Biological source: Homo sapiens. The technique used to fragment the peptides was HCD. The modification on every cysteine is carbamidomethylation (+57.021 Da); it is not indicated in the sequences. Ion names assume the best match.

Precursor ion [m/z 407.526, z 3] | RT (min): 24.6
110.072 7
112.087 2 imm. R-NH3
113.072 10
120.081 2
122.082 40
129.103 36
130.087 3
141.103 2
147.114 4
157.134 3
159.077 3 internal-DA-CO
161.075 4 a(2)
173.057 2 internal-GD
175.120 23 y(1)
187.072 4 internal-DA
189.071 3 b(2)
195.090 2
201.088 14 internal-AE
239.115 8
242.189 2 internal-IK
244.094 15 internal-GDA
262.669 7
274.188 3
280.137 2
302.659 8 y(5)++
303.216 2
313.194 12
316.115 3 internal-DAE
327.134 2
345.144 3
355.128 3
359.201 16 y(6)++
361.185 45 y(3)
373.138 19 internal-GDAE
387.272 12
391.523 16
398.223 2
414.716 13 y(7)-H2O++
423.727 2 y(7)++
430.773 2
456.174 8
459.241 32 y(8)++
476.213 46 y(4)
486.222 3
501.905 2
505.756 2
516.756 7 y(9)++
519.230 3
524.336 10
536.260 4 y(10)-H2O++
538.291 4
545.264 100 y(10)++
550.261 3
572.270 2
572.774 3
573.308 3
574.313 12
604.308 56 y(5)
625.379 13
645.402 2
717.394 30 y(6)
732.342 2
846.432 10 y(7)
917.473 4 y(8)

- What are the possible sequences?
  MGDAEIKDGER
Certainty: 99%
Alternative assignments: none close

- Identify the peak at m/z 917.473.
  You are looking at y(8) at m/z 917.473, which corresponds to the last 8 residues (AEIKDGER), charge 1+.

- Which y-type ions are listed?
  y1, y3, y4, y5, y6, y7, y8, y9 and y10.